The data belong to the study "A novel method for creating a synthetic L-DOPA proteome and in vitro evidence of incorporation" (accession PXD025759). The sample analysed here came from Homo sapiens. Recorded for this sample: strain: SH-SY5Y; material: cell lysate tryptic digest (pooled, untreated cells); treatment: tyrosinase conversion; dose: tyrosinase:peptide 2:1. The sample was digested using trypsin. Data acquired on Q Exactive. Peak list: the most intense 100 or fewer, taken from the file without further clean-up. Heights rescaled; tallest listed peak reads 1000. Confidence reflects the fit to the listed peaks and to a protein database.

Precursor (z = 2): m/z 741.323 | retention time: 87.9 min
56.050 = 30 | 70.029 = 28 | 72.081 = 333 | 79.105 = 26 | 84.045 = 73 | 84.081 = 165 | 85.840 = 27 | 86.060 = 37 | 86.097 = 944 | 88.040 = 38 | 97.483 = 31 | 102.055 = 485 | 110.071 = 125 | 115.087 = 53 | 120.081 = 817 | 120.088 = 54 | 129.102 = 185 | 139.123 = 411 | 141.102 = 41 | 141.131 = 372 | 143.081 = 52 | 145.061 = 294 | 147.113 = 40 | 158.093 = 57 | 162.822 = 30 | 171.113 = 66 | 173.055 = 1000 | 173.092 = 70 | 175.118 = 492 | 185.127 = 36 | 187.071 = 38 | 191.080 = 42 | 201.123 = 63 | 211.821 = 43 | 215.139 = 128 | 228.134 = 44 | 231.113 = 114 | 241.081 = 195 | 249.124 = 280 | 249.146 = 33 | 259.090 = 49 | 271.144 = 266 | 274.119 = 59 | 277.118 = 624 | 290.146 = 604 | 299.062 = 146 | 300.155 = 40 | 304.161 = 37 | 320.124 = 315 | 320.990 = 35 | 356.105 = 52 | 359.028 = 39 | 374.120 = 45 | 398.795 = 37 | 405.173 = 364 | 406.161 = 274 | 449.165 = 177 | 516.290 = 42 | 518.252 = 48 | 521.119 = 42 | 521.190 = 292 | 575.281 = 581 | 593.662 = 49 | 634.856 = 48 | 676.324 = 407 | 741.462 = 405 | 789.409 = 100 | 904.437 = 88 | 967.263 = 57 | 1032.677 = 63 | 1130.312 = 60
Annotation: {"84.045": "imm E-H2O", "86.097": "imm L/I", "88.040": "imm D", "102.055": "imm E", "120.081": "imm F", "145.061": "a1", "158.093": "y1-NH3", "171.113": "int. GI", "173.055": "b1", "175.118": "y1", "215.139": "int. LT", "241.081": "int. EE-H2O", "249.124": "int. FE-CO", "259.090": "int. EE", "277.118": "int. FE", "290.146": "y2", "320.124": "b2", "374.120": "int. EED", "405.173": "y3", "406.161": "int. FEE", "449.165": "b3", "518.252": "y4", "521.190": "int. FEED", "575.281": "y5", "676.324": "y6", "789.409": "y7", "904.437": "y8"}
Suggested sequence: [Carbamyl]-EFEEDLTGIDDR (0.90)
Mods: carbamylation on the N-terminus | Molecular formula: C61H92N16O27 | Intensity explained: 69% | Cleavages seen: 11 of 11 | Organism: Homo sapiens | Neutral mass: 1480.631 Da | Order taken from the database: none